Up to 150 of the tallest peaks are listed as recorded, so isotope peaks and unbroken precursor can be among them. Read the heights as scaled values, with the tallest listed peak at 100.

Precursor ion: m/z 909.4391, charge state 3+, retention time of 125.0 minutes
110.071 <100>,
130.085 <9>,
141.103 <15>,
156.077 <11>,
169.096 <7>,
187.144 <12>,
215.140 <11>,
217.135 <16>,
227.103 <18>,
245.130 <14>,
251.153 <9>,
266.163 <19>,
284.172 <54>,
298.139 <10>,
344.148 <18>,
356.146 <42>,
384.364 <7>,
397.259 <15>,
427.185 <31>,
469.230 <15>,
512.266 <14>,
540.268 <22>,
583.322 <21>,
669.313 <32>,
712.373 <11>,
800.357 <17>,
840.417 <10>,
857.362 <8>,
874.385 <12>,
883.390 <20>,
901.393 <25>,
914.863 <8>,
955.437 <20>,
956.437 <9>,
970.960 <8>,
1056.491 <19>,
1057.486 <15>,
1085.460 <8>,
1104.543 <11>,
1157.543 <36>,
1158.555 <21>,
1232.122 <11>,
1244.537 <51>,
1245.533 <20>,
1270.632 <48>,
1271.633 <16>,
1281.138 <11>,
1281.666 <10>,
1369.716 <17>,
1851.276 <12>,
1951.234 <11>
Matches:
#1 APEEIEMTLDDLVLTTDQEGEIHK (confidence 0.98)
Elemental formula: C116H188N28O45S | Theoretical neutral mass: 2725.3004 Da | Precursor mass error: -1.8 ppm | Explained intensity: 82% | Bonds covered: 18 of 23 | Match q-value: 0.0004 | Observed mass: 2725.295 Da | Residues the ladder does not order: A1-P2, L9-D11, G20-E21, H23-K24
Assignments:
- Imm-H, 110.071
- y1-NH3, 130.085
- a2, 141.103
- b2, 169.096
- int TL-CO, 187.144
- int TL, 215.140
- int PE, 227.103
- y2-H2O, 266.163
- y2, 284.172
- b3, 298.139
- int LDD, 344.148
- int PEE, 356.146
- y3, 397.259
- b4, 427.185
- y8-H2O++, 469.230
- b5, 540.268
- y5, 583.322
- b6, 669.313
- y6, 712.373
- b7, 800.357
- y7, 840.417
- b8-H2O, 883.390
- b8, 901.393
- y8, 955.437
- y8 M+1, 956.437
- y9, 1056.491
- y9 M+1, 1057.486
- y10, 1157.543
- y10 M+1, 1158.555
- b11, 1244.537
- b11 M+1, 1245.533
- y11, 1270.632
- y11 M+1, 1271.633
- y12, 1369.716

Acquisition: In terms of species, the sample is from Haloferax volcanii. The sample: material: cytoplasmic extract, nickel affinity eluate; extract: His6-tag co-affinity isolation, tryptic digest. The protease used was trypsin. Acquisition details: instrument LTQ Orbitrap Velos, fragmentation HCD.